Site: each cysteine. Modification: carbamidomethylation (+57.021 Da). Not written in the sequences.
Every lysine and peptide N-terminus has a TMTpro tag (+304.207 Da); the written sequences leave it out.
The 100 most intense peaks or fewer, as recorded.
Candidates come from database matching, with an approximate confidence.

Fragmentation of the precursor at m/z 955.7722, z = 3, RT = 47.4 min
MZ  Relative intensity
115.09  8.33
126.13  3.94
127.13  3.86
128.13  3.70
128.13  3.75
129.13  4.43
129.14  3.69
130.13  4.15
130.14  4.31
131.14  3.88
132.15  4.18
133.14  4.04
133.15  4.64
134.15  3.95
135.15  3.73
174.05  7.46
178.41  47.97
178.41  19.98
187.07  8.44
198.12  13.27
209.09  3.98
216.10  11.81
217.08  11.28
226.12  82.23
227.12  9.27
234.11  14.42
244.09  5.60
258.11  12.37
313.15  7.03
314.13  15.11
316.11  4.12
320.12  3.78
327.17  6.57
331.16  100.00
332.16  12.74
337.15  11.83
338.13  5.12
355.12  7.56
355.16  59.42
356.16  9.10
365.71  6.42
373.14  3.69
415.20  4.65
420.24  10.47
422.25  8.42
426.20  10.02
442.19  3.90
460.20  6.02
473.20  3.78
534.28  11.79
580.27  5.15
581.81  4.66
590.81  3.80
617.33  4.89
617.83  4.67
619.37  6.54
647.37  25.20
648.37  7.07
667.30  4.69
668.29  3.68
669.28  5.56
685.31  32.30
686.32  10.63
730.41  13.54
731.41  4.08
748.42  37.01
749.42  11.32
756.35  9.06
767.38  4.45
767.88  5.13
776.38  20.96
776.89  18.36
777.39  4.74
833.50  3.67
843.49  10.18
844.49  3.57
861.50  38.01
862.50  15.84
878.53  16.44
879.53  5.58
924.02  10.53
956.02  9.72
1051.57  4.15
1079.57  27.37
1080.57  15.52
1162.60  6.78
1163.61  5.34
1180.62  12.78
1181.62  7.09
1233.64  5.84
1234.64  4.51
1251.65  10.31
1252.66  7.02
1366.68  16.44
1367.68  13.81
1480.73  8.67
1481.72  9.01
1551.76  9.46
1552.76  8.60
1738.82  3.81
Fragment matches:
234.11: y(2)+ +QS
331.16: y(3)+ +P
460.20: y(4)+ +E
685.31: y(6)+ +PQ
756.35: y(7)+ +A
420.24: b(1)+ +D
534.28: b(2)+ +N
647.37: b(3)+ +L
748.42: b(4)+ +T
861.50: b(5)+ +L
1079.57: b(6)+ +W[+31.9898]
1180.62: b(7)+ +T
1251.65: b(8)+ +A
1366.68: b(9)+ +D
1480.73: b(10)+ +N
1551.76: b(11)+ +A
216.10: y(2)-H2O+
217.08: y(2)-NH3+
313.15: y(3)-H2O+
314.13: y(3)-NH3+
442.19: y(4)-H2O+
667.30: y(6)-H2O+
668.29: y(6)-NH3+
730.41: b(4)-H2O+
843.49: b(5)-H2O+
1162.60: b(7)-H2O+
1233.64: b(8)-H2O+
619.37: a(3)+
833.50: a(5)+
1051.57: a(6)+
187.07: AD internal
198.12: PQ-CO internal
226.12: PQ internal
244.09: EGG internal
258.11: QE internal
316.11: GEE internal
320.12: W[+31.9898]T internal
337.15: PQE-H2O internal
355.16: PQE internal
373.14: GEEG internal
426.20: EAPQ internal
580.27: PQEPQ internal
126.13: reporter ion
127.13: reporter ion
128.13: reporter ion
128.13: reporter ion
129.13: reporter ion
129.14: reporter ion
130.13: reporter ion
130.14: reporter ion
131.14: reporter ion
132.15: reporter ion
133.14: reporter ion
133.15: reporter ion
134.15: reporter ion
135.15: reporter ion
227.12: PQ internal 13C
332.16: y(3)+ 13C
356.16: PQE internal 13C
648.37: b(3)+ 13C
686.32: y(6)+ 13C
731.41: b(4)-H2O+ 13C
749.42: b(4)+ 13C
844.49: b(5)-H2O+ 13C
862.50: b(5)+ 13C
1080.57: b(6)+ 13C
1163.61: b(7)-H2O+ 13C
1181.62: b(7)+ 13C
1234.64: b(8)-H2O+ 13C
1252.66: b(8)+ 13C
1367.68: b(9)+ 13C
1481.72: b(10)+ 13C
1552.76: b(11)+ 13C
Proposed peptide: DNLTLW[+31.9898]TADNAGEEGGEAPQEPQS [0.90]
Chemical formula: C113[13C]7H182N30[15N]2O49
Calculated mass: 2864.2909 Da
Precursor mass error: +1.4 ppm
Cleavages seen: 16 of 23
Protein: 14-3-3 protein sigma (SFN, P31947)
Protein positions: 225-248
Species: Homo sapiens

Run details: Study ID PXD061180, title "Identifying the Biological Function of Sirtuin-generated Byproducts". The sample material stems from Homo sapiens. Digest: trypsin. Fragment spectra were generated by HCD and measured on Orbitrap Fusion Lumos.